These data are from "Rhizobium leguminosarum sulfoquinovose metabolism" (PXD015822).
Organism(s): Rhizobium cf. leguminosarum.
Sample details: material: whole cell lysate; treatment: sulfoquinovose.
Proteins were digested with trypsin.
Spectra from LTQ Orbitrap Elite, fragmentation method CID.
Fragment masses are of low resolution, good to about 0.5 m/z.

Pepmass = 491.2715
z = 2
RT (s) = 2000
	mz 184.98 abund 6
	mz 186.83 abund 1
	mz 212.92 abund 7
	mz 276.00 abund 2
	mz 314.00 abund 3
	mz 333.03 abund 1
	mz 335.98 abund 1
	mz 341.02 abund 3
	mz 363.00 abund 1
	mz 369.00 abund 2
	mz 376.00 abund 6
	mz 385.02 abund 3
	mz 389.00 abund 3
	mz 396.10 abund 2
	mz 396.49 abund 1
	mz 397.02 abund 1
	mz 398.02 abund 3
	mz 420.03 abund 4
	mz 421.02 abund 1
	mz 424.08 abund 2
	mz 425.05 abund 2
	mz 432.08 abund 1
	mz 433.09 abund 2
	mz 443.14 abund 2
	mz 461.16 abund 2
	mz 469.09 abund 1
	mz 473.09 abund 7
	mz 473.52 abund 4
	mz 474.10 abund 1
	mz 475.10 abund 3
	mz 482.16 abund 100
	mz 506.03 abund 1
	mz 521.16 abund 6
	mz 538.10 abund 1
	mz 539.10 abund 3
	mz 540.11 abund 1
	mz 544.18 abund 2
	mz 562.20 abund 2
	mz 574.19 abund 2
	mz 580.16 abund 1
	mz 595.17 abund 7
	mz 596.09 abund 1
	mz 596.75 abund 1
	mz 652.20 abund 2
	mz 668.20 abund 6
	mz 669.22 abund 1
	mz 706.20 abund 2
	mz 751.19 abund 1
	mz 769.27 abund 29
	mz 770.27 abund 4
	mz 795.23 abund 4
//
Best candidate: VLTFTGSTR
Confidence: high, 99%
Lower-ranked matches: none
Elemental formula: C43H72N12O14
Calculated mass: 980.5291 Da
Mass error: -0.7 ppm
Intensity explained: 68%
Bonds covered: 4 of 8
Precursor neutral mass: 980.528 Da
Order taken from the database: V1-L2, G6-R9
Assignments: parent-H2O^2+ 482.16, y7 769.27, b2 212.92, y6 668.20, a2 184.98, y5 521.16, y7 isotope 770.27, y4 420.03, y7^2+ 385.02, b3 314.00, b5 562.20, b4-H2O 443.14, y6 isotope 669.22, y4 isotope 421.02